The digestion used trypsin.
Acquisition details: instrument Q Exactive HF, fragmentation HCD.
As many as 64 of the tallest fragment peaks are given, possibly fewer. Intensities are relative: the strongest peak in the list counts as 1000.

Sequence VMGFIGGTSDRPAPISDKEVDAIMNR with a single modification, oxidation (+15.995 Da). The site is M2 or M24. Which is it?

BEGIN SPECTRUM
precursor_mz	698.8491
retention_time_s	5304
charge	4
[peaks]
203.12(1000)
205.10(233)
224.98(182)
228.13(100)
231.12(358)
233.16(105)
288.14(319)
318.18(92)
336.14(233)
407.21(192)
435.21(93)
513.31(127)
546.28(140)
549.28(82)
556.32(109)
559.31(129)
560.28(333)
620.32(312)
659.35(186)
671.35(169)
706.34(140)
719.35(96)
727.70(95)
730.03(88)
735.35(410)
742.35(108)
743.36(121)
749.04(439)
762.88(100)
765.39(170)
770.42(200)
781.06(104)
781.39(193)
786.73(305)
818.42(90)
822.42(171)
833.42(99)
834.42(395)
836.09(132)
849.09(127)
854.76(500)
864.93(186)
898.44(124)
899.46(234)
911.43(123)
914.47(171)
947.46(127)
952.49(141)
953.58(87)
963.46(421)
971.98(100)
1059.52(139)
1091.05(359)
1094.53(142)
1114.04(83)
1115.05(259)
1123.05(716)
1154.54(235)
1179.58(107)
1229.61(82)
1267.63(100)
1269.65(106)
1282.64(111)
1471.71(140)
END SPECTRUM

The ion evidence from y21+++ at 749.04, y24+++ at 854.76 and y21++ at 1123.05 matches a modified M24 and not a modification on M2. The peptide is VMGFIGGTSDRPAPISDKEVDAIM[Oxidation]NR; the site is M24.

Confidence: 99%
Fragment ions:
a2	203.12
y21++	1123.05
y24+++	854.76
y21+++	749.04
y8	963.46
y6	735.35
y7	834.42
y21-CH4SO++	1091.05
b2	231.12
b3	288.14
y5	620.32
y22+++	786.73
y8-CH4SO	899.46
int GF	205.10
int MGF	336.14
y7-CH4SO	770.42
a4	407.21
y16++	914.47
y6-CH4SO	671.35
y20++	1094.53
y9++	546.28
y25+++	898.44
y13-H2O++	743.36
y5-CH4SO	556.32
y22++	1179.58
y17++	971.98
int IGG	228.13
b4	435.21
int GFI	318.18
y20+++	730.03
b22-NH3++	1114.04
y4	549.28
y11-CH4SO	1229.61